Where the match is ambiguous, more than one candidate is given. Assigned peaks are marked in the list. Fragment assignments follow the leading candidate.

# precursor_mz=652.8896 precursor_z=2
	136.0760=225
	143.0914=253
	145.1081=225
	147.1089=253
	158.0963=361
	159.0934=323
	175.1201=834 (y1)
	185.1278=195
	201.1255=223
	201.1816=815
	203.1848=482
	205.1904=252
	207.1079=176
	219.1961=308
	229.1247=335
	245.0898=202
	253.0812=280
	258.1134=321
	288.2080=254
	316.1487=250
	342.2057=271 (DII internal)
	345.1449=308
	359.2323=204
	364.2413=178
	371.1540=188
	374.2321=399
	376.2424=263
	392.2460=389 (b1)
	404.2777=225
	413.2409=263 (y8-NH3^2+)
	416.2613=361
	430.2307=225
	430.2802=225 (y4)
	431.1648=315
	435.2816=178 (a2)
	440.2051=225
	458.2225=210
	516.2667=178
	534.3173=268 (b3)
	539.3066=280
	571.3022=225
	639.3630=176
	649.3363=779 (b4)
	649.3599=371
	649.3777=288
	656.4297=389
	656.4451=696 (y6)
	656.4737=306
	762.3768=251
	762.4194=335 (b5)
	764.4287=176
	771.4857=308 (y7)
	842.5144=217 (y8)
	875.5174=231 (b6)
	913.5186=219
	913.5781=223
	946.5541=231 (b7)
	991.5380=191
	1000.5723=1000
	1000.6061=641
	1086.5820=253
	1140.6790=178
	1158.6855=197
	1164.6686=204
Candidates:
* (itraq8)-SAADIIALAR	99%
PTMs: an iTRAQ 8-plex tag on the N-terminus
Molecular formula: C50[13C]7H101N16[15N]O17
Theoretical neutral mass: 1303.7767 Da
Cleavages seen: 8 of 9
Taxon: Rattus norvegicus
Observed mass: 1303.765 Da
Residues the ladder does not order: L8-A9

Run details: Organism: Rattus norvegicus. Recorded for this sample: strain: Sprague-Dawley; material: whole brain tissue; time: 24 h after surgery; mixed groups: cecal ligation and puncture sepsis and sham surgery. Protein digestion was performed with trypsin. Spectra from TripleTOF 5600.